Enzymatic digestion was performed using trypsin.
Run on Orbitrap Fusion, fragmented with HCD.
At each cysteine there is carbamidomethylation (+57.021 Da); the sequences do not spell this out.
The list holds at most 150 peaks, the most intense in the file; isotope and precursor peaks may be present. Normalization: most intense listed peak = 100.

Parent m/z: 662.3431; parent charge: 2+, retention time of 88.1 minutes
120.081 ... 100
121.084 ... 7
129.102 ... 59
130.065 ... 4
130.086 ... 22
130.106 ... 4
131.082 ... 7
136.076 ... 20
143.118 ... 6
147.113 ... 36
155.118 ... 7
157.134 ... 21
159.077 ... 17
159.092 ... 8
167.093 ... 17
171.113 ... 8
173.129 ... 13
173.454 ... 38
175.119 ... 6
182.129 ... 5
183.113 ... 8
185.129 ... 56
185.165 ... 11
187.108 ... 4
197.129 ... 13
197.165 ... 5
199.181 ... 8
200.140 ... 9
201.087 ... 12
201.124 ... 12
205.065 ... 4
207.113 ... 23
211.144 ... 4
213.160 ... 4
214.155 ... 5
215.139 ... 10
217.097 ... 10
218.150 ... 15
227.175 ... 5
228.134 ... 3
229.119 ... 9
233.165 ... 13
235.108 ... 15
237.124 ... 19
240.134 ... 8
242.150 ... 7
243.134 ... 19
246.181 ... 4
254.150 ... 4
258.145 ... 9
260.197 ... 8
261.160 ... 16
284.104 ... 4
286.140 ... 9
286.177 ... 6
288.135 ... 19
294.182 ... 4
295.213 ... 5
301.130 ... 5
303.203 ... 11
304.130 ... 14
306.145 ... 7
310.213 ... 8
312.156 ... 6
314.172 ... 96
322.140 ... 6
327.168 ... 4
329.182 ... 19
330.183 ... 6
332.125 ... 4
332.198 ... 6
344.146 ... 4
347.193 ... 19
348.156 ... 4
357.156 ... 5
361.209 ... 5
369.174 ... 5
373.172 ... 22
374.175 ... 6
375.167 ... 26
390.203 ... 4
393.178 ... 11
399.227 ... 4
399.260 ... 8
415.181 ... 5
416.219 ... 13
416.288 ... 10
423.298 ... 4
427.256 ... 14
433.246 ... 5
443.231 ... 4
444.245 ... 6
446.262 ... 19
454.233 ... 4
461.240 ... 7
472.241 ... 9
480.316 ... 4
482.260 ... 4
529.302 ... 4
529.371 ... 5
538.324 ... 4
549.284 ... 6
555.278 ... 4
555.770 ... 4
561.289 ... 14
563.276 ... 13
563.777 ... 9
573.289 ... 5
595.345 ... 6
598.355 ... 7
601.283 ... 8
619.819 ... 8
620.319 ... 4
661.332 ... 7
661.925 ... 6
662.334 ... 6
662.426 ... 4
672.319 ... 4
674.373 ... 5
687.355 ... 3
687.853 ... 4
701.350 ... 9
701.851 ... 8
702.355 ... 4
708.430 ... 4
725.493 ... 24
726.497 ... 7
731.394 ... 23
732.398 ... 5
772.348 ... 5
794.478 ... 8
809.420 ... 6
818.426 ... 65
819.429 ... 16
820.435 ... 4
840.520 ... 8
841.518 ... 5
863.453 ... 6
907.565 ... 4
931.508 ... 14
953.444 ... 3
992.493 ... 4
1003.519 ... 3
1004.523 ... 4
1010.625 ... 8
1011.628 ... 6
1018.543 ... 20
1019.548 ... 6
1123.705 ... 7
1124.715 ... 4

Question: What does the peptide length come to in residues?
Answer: A total of 13 residues.

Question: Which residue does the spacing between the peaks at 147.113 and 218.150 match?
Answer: The gap is 71.037, which matches alanine (A), residue mass 71.037.

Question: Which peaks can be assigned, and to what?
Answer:
y1 +K	147.113
y2 +A	218.150
y3 +E	347.193
y4 +V	446.262
y5 +D	561.289
y6 +L	674.373
y7 +G	731.394
y8 +S	818.426
y9 +I	931.508
y10 +S	1018.543
b2 +AS	159.077
b3 +F	306.145
b4 +S	393.178
y1-H2O	129.102
y1-NH3	130.086
y2-H2O	200.140
y2-NH3	201.124
y3-H2O	329.182
b3-H2O	288.135
b4-H2O	375.167
a2	131.082
internal ISG-H2O	240.134
internal ISG	258.145
internal GLD	286.140
internal SFS-H2O	304.130
internal SFS	322.140
internal DVE	344.146
internal SGLD	373.172
internal DVEA	415.181
Imm-F	120.081
Imm-F isotope	121.084
y1-H2O isotope	130.106
y3-H2O isotope	330.183
internal SGLD isotope	374.175
y7 isotope	732.398
y8 isotope	819.429
y8 2nd isotope	820.435
y10 isotope	1019.548

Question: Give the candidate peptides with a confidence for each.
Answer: ASFSISGLDVEAK
Certainty: secure, 99%

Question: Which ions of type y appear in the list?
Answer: y1, y2, y3, y4, y5, y6, y7, y8, y9 and y10.